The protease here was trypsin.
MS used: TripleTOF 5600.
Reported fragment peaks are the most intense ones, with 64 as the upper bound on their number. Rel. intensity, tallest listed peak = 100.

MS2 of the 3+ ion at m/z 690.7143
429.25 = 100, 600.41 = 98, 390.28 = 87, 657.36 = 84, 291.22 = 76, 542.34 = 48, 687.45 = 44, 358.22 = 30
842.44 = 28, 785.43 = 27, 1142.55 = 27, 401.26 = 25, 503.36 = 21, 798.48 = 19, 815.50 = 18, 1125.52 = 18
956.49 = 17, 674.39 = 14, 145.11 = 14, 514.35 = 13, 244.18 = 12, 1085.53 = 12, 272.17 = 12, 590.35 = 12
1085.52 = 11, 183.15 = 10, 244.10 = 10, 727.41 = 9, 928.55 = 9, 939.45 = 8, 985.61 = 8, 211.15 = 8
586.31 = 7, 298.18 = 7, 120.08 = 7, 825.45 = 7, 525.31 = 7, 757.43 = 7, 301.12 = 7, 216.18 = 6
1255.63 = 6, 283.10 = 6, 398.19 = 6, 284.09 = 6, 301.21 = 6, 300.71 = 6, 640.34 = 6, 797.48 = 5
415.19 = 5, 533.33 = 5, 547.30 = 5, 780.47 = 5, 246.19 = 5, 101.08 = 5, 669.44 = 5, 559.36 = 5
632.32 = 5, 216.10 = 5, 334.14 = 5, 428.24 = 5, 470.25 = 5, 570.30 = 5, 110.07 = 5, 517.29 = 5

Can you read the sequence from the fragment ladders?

Precursor m/z = 690.7143, charge = 3+, neutral mass = 2069.121 Da.

Here is the y series, read from the C-terminus and starting from water plus a proton (19.018):
y1 291.22: +272.20 = K(+144.10)
y2 390.28: +99.06 = V
y3 503.36: +113.08 = L/I
y4 600.41: +97.05 = P
y5 687.45: +87.04 = S
y6 815.50: +128.05 = Q
y8 985.61: +170.11 = maybe A + V, or G + L/I; order not shown
Final y -> MH+: 1084.52 = an unresolved gap

From a start of one proton (1.007), the b ions read from the N-terminal end:
b1 244.18: +243.17 = V with the terminal +144.10
b2 358.22: +114.04 = N
b3 429.25: +71.03 = A
b4 542.34: +113.09 = L/I
b5 657.36: +115.02 = D
b6 785.43: +128.07 = Q
b7 842.44: +57.01 = G
b8 956.49: +114.05 = N
b9 1085.53: +129.04 = E
b10 1142.55: +57.02 = G
b11 1255.63: +113.08 = L/I

The assignment is (+144.10)-VNALDQGNEGLQSPIVK(+144.10), and calculation gives its mass as 2069.136 Da. Telling L from I takes more than these masses.

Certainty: near certain, 99%
What each peak is:
  429.25 b3
  600.41 y4
  390.28 y2
  657.36 b5
  291.22 y1
  542.34 b4
  687.45 y5
  358.22 b2
  842.44 b7
  785.43 b6
  1142.55 b10
  401.26 a3
  503.36 y3
  798.48 y6-NH3
  815.50 y6
  1125.52 b10-NH3
  956.49 b8
  514.35 a4
  244.18 b1
  1085.53 b9
  939.45 b8-NH3
  985.61 y8
  525.31 b4-NH3
  757.43 a6
  216.18 a1
  1255.63 b11
  300.71 y4++
  640.34 b5-NH3
  669.44 y5-H2O
  216.10 QS internal